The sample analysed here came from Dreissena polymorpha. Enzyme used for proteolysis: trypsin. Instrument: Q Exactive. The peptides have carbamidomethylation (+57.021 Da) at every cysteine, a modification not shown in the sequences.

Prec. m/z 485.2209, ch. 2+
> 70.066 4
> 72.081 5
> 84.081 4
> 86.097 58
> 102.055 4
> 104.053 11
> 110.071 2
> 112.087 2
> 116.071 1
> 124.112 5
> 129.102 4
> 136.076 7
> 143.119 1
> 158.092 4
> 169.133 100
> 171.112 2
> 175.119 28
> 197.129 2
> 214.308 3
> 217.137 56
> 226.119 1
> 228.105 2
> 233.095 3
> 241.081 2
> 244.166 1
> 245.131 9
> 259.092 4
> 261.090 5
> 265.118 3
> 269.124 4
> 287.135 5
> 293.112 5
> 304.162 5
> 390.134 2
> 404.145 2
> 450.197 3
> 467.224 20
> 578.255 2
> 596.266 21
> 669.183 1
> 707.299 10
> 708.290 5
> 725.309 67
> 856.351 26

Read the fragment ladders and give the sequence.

In neutral form, the 2+ precursor at m/z 485.2209 has a mass of 968.427 Da.

From a start of water plus a proton (19.018), the y ions read from the C-terminal end:
y1 175.119: +156.101 = R
y2 304.162: +129.043 = E
y3 467.224: +163.062 = Y
y4 596.266: +129.042 = E
y5 725.309: +129.043 = E
y6 856.351: +131.042 = M
The last y ion falls 113.08 short of MH+, which corresponds to L/I

The sequence assigned to this spectrum is LMEEYER, and its computed mass is 968.427 Da. The masses do not tell L from I, so that choice is not read from the ladders.

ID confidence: almost certain
Peak labels:
* 725.309 = y5+
* 86.097 = imm(L/I)
* 217.137 = a2+
* 175.119 = y1+
* 856.351 = y6+
* 596.266 = y4+
* 467.224 = y3+
* 104.053 = imm(M)
* 707.299 = y5-H2O+
* 245.131 = b2+
* 136.076 = imm(Y)
* 287.135 = y2-NH3+
* 293.112 = internal EY
* 304.162 = y2+
* 261.090 = internal ME
* 259.092 = internal EE
* 158.092 = y1-NH3+
* 102.055 = imm(E)
* 233.095 = internal ME-CO
* 265.118 = internal EY-CO
* 450.197 = y3-NH3+
* 241.081 = internal EE-H2O
* 578.255 = y4-H2O+
* 390.134 = internal MEE
* 112.087 = imm(R-NH3)